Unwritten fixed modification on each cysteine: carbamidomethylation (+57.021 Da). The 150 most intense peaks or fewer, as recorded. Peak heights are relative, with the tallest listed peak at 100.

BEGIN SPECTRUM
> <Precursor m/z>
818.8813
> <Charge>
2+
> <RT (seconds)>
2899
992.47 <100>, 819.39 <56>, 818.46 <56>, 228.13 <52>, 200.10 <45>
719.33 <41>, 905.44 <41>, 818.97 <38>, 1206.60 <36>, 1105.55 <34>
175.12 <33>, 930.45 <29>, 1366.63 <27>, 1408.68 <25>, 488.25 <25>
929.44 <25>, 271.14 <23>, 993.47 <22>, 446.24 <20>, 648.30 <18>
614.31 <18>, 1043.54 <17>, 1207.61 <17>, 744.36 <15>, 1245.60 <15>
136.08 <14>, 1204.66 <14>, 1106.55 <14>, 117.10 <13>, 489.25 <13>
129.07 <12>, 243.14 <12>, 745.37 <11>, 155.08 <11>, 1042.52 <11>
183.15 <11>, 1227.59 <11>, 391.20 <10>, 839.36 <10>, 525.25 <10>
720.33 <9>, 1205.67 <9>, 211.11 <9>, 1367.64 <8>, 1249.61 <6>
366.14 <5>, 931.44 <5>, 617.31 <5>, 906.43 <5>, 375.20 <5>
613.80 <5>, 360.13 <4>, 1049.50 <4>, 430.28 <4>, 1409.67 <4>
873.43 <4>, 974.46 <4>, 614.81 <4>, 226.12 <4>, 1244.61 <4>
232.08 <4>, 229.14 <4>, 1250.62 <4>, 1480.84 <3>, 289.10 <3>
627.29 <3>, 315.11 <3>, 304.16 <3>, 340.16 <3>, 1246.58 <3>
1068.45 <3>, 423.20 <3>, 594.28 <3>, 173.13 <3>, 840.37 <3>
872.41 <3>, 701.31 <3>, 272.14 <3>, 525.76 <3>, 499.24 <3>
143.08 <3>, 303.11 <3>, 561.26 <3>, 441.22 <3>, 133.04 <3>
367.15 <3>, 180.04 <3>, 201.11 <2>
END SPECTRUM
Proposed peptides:
- GAAACTLSSVASDAAER | high, 99%
Mods: only the fixed ones
Molecular formula: C64H109N21O27S
Mass error: -2.6 ppm
Share of listed intensity explained: 46%
Bond coverage: 14 of 16
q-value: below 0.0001
Neutral mass: 1635.748 Da
Identified fragments: 175.12 y(1)+ | 304.16 y(2)+ | 375.20 y(3)+ | 446.24 y(4)+ | 561.26 y(5)+ | 648.30 y(6)+ | 719.33 y(7)+ | 905.44 y(9)+ | 992.47 y(10)+ | 1105.55 y(11)+ | 1206.60 y(12)+ | 1366.63 y(13)+ | 129.07 b(2)+ | 200.10 b(3)+ | 271.14 b(4)+ | 974.46 y(10)-H2O+ | 627.29 b(7)-H2O+ | 243.14 a(4)+ | 143.08 int(AA) | 232.08 int(AC) | 303.11 int(AAC) | 133.04 immonium C(cam) | 201.11 b(3)+ 13C | 272.14 b(4)+ 13C | 720.33 y(7)+ 13C | 993.47 y(10)+ 13C | 1106.55 y(11)+ 13C | 1207.61 y(12)+ 13C | 1367.64 y(13)+ 13C

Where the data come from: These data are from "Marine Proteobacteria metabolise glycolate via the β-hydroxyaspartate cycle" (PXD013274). The specimen is from Paracoccus denitrificans PD1222. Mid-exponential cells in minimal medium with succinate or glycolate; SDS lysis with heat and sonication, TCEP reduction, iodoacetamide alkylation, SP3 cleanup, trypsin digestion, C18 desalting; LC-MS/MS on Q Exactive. Sample details: strain: PD1222; material: cells; time: mid-exponential phase; extract: SDS lysate, tryptic peptides (SP3). Proteins were digested with trypsin. The instrument in this experiment was Q Exactive.